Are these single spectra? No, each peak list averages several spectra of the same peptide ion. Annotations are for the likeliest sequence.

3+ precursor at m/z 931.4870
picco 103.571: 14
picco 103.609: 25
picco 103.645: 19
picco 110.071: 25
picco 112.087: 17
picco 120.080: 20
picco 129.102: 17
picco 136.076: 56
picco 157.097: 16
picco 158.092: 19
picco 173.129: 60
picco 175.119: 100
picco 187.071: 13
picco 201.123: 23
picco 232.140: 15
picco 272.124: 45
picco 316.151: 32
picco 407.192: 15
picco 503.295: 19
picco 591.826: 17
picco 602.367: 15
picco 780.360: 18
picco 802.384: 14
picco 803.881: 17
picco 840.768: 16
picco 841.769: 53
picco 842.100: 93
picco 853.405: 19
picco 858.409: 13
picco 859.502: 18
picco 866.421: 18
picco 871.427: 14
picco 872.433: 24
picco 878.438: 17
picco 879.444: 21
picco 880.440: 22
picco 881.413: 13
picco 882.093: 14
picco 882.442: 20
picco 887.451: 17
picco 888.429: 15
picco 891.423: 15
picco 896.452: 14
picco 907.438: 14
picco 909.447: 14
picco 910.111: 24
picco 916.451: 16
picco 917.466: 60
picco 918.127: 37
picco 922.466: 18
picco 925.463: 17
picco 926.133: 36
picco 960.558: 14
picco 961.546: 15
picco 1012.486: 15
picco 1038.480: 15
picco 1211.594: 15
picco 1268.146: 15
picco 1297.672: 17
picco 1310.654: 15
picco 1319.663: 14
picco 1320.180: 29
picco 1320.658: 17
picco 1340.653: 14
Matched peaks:
imm R-17 112.087
imm F 120.080
a2 129.102
imm Y 136.076
b2 157.097
y1-17 158.092
y1 175.119
y2 232.140
b3 272.124
y5 503.295
y6 602.367
y9 859.502
First choice: VGDYTVAIGNPFGLGETVT(ac)SGIVSALGR (90%)
Modified residues: acetylation on T19
Molecular formula: C124H198N32O41
Monoisotopic mass: 2791.4392 Da
From protein: Periplasmic serine endoprotease DegP (degP, P0C0V0)
Position in protein: 186-213
Organism: Escherichia coli

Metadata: The biological source of the sample is Escherichia coli. Acquired with HCD fragmentation.